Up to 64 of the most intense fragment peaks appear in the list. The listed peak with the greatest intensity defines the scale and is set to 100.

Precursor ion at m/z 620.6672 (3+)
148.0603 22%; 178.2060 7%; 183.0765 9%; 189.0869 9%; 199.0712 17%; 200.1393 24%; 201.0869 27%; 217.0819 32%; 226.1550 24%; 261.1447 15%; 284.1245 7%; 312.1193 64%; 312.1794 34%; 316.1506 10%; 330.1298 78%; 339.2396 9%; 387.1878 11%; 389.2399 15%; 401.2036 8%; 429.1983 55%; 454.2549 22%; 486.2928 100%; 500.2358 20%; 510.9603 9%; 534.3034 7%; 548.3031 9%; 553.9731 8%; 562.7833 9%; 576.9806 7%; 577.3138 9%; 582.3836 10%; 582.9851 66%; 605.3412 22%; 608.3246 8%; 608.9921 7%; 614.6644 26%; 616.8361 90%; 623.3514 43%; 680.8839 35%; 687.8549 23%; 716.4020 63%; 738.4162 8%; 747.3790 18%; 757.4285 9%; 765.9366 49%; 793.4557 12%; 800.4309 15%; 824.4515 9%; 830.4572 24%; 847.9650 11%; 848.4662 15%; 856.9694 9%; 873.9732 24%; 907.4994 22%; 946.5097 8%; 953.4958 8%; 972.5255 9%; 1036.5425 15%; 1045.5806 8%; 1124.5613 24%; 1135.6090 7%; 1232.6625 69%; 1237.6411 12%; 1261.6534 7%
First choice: [Acetyl]-ASEVAKPVENGIHPKLE
Conf.: 99%
Other candidates: none
Calculated monoisotopic mass: 1858.9789 Da
Error: +0.5 ppm
Share of listed intensity explained: 92%
Cleavages seen: 16 of 16
Protein match: GH3-like protein (GH3-1, Q70ZZ8)
Location: 2-18
Protein's organism: Physcomitrium patens
Residues the ladder does not order: none
Explained peaks:
- 148.0603: y_1+
- 261.1447: y_2+
- 389.2399: y_3+
- 486.2928: y_4+
- 623.3514: y_5+
- 312.1794: y_5++
- 793.4557: y_7+
- 907.4994: y_8+
- 454.2549: y_8++
- 1036.5425: y_9+
- 1135.6090: y_10+
- 1232.6625: y_11+
- 616.8361: y_11++
- 680.8839: y_12++
- 716.4020: y_13++
- 765.9366: y_14++
- 510.9603: y_14+++
- 830.4572: y_15++
- 553.9731: y_15+++
- 873.9732: y_16++
- 582.9851: y_16+++
- 201.0869: b_2+
- 330.1298: b_3+
- 429.1983: b_4+
- 500.2358: b_5+
- 824.4515: b_8+
- 953.4958: b_9+
- 1124.5613: b_11+
- 562.7833: b_11++
- 1237.6411: b_12+
- 687.8549: b_13++
- 800.4309: b_15++
- 856.9694: b_16++
- 605.3412: y_5-H2O+
- 608.3246: y_11-NH3++
- 757.4285: y_14-NH3++
- 183.0765: b_2-H2O+
- 312.1193: b_3-H2O+
- 847.9650: b_16-H2O++
- 401.2036: a_4+
- 614.6644: precursor-H2O+++
- 189.0869: internal-SE-CO
- 199.0712: internal-SE-H2O
- 200.1393: internal-AK
- 217.0819: internal-SE
- 226.1550: internal-KP
- 316.1506: internal-SEV
- 339.2396: internal-PKL
- 387.1878: internal-SEVA
- 848.4662: b_16-H2O++ isotope

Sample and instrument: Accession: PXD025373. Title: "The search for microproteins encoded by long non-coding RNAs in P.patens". The origin of the sample is Physcomitrium patens. Experimental condition: material: gametophore; extract: endogenous peptides. The experiment did not involve protease digestion of the sample. Data were collected with HCD fragmentation on Q Exactive HF.